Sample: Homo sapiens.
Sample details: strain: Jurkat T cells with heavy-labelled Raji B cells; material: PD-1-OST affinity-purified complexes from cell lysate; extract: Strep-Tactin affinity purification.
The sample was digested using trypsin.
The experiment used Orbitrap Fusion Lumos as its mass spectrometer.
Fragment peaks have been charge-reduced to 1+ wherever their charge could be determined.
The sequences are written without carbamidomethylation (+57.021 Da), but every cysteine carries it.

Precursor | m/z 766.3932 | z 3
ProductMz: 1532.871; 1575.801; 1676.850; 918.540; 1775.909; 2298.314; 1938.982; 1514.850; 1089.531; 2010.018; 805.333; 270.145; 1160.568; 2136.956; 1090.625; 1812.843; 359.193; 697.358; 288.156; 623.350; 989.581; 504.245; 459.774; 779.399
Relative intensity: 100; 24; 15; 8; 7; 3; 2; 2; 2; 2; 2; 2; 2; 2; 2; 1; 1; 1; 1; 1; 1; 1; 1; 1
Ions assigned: b3-18 270.145; b3 288.156; b4 359.193; y8^2+ 459.774; b5-18 504.245; y5 623.350; y15-18^2+ 779.399; y8 918.540; y9 989.581; y10 1090.625; y15 1575.801; y16 1676.850; y17 1775.909; y18 1938.982; y19 2010.018
Suggested sequence: TSVAYVTPGDSETAPVVTVTHR[Label:13C(6)15N(4)], probability 0.90
Modifications: a heavy SILAC label on R22; Calculated monoisotopic mass: 2296.1575 Da; Matched intensity: 38%; Bonds covered: 9 of 21; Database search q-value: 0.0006; Precursor neutral mass: 2296.158 Da; Order not shown by the fragments: T1-V3, P8-E12, P15-V17, T18-R22